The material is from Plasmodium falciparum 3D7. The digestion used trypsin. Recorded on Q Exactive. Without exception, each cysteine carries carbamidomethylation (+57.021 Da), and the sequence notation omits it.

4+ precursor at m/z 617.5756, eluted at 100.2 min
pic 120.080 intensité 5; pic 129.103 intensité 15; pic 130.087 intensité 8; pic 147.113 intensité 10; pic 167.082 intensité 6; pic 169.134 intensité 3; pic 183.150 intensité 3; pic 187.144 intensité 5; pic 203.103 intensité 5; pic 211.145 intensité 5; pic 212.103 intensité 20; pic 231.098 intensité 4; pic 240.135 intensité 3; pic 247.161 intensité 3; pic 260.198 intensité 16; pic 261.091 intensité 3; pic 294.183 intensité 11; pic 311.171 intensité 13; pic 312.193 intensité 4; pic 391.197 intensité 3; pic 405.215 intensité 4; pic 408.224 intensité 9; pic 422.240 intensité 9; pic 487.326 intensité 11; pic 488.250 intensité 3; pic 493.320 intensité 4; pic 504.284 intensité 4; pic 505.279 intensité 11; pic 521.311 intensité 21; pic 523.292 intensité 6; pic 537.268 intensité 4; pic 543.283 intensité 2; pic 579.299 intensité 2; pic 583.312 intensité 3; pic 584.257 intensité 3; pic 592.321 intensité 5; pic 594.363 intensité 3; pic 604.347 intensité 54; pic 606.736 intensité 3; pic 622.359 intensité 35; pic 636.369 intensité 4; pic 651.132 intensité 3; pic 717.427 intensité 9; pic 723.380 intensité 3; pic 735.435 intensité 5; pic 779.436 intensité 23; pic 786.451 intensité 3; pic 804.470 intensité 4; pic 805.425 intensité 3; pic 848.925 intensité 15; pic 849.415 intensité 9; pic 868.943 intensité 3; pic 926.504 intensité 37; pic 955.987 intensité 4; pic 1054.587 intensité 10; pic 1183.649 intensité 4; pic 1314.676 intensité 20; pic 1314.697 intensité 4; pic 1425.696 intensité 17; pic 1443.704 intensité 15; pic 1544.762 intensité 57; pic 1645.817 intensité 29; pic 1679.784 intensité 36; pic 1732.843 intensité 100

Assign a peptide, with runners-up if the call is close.
VPNPLTISTTEMEKFYENILK [near certain]

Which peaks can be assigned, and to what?
120.08 is imm. F, 129.10 is y(1)-H2O, 130.09 is y(1)-NH3, 147.11 is y(1), 169.13 is a(2), 183.15 is int. PL-CO, 187.14 is y(3)^2, 203.10 is int. TT, 211.15 is int. PL, 212.10 is int. PN, 231.10 is int. TE, 260.20 is y(2), 261.09 is int. EM, 294.18 is int. PLT-H2O, 311.17 is b(3), 312.19 is int. PLT, 391.20 is b(4)-NH3, 405.22 is int. EKF, 408.22 is b(4), 422.24 is int. PNPL, 487.33 is y(4), 504.28 is b(5)-NH3, 521.31 is b(5), 583.31 is y(9)-H2O^2, 592.32 is y(9)^2, 594.36 is a(6), 604.35 is b(6)-H2O, 622.36 is b(6), 636.37 is int. PNPLTI, 717.43 is b(7)-H2O, 735.44 is b(7), 779.44 is y(6), 804.47 is b(8)-H2O, 926.50 is y(7), 1054.59 is y(8), 1183.65 is y(9), 1314.68 is y(10), 1425.70 is y(11)-H2O, 1443.70 is y(11), 1544.76 is y(12), 1645.82 is y(13), 1732.84 is y(14)

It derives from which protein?
Merozoite surface protein 1 (MSP1, Q8I0U8), residues 988 to 1008.

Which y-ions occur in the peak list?
y1, y2, y3, y4, y6, y7, y8, y9, y10, y11, y12, y13 and y14.

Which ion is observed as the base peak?
m/z 1732.843, ion y(14), the last 14 residues (STTEMEKFYENILK), charge 1+.

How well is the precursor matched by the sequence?
The calculated m/z equals 617.5752; accordingly, the error equals +0.7 ppm.